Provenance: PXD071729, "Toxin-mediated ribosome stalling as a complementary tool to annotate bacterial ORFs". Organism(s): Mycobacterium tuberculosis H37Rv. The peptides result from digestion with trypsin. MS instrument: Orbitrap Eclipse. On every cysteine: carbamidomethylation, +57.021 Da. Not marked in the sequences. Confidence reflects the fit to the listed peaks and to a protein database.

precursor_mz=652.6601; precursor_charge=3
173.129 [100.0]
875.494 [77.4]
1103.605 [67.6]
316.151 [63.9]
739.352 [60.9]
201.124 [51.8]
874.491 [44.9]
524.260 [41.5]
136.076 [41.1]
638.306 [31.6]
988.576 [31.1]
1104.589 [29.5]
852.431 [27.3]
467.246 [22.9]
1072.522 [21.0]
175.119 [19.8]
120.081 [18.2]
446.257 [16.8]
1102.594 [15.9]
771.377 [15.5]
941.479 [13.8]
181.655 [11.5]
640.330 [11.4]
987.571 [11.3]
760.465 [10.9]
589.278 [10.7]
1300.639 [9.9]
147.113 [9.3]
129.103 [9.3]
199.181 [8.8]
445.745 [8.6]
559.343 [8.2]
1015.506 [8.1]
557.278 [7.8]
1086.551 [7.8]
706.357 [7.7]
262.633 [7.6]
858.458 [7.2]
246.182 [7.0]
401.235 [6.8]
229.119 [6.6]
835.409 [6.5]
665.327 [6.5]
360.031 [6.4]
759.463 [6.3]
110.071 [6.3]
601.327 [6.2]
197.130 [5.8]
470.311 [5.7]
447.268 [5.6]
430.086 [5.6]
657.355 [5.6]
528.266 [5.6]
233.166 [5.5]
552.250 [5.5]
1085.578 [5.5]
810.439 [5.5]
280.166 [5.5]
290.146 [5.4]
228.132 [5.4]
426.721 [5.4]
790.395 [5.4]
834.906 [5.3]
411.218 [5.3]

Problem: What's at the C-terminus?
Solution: Arginine, symbol R.

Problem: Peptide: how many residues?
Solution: Its length is 17 residues.

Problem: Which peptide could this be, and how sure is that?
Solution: MPTVQVDIGYITNPHDR
Certainty: very strong
Alternative assignments: nothing close

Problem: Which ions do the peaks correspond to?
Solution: y6 739.352; y4 524.260; imm(Y) 136.076; y5 638.306; y7 852.431; y9 1072.522; y1 175.119; b7 771.377; b9 941.479; PTVQVD internal 640.330; y11 1300.639; y8 1015.506; b5 557.278; y4(2+) 262.633; y7-17 835.409; imm(H) 110.071; y2 290.146; y7(2+) 426.721
Likely co-fragmented peptide: SLDLDSIIAEVK/2 at m/z 651.86, with y1 147.113; b2 201.124; y2 246.182; b3 316.151; y7 759.463; y8 874.491; y9 987.571